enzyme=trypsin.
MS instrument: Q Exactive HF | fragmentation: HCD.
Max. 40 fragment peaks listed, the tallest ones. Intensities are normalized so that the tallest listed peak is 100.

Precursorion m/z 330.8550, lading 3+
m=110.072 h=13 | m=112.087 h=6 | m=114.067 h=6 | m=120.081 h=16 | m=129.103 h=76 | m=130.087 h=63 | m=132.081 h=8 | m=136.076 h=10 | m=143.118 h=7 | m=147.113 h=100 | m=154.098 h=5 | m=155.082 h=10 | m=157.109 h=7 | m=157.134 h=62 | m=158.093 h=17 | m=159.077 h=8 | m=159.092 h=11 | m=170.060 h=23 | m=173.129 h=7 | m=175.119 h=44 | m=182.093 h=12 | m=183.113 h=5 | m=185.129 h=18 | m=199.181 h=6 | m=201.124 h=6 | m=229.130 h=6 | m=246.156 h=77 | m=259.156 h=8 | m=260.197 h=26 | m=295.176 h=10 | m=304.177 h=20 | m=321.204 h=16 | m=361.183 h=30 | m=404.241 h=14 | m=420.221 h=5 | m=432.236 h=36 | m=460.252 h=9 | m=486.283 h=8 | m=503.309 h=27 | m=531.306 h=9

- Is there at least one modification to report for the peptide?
  Negative.

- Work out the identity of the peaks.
  175.12 y1; 246.16 y2; 361.18 y3; 460.25 y4; 304.18 b2; 432.24 b3; 531.31 b4; 157.11 y1-H2O; 158.09 y1-NH3; 229.13 y2-NH3; 404.24 a3; 503.31 a4; 112.09 R-NH3 immonium; 120.08 F immonium

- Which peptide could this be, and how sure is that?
  RFQVVDAR (high, 99%)

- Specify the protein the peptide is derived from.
  3-mercaptopyruvate sulfurtransferase (Mpst, Q99J99), residues 177 to 184.

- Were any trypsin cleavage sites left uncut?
  It contains 1, located after R1.